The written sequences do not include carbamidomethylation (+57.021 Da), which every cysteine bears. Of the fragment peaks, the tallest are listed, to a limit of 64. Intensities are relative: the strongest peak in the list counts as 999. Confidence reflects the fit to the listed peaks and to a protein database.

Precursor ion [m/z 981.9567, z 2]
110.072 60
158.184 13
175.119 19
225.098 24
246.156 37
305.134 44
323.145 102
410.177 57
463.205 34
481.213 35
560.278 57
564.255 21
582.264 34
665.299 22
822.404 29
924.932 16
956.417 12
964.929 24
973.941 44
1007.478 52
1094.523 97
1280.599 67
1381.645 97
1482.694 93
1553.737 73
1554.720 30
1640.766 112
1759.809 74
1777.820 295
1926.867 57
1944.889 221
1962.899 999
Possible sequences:
1) NAHSATTWSGQYVGGAEAR (prob. 99%)
Precursor error: +0.4 ppm | Bonds covered: 13 of 18 | Precursor neutral mass: 1961.899 Da
Interpreted peaks:
- Imm-H, 110.072
- y1, 175.119
- int HS, 225.098
- y2, 246.156
- b3-H2O, 305.134
- b3, 323.145
- b4, 410.177
- b5-H2O, 463.205
- b5, 481.213
- y6, 560.278
- b6-H2O, 564.255
- b6, 582.264
- b7-H2O, 665.299
- y8, 822.404
- y18^2+, 924.932
- b9, 956.417
- y10, 1007.478
- y11, 1094.523
- y12, 1280.599
- y13, 1381.645
- y14, 1482.694
- y15, 1553.737
- y16, 1640.766
- y17-H2O, 1759.809
- y17, 1777.820
- precursor, 1962.899

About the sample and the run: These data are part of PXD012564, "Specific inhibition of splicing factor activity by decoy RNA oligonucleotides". Taxon: Homo sapiens. The sample: strain: HEK293; material: nuclear extract; extract: biotinylated RNA oligonucleotide pull-down. Digestion protease: trypsin. The instrument used was Q Exactive. The peak lists were processed by MaxQuant, which moves fragments of known charge to their 1+ m/z.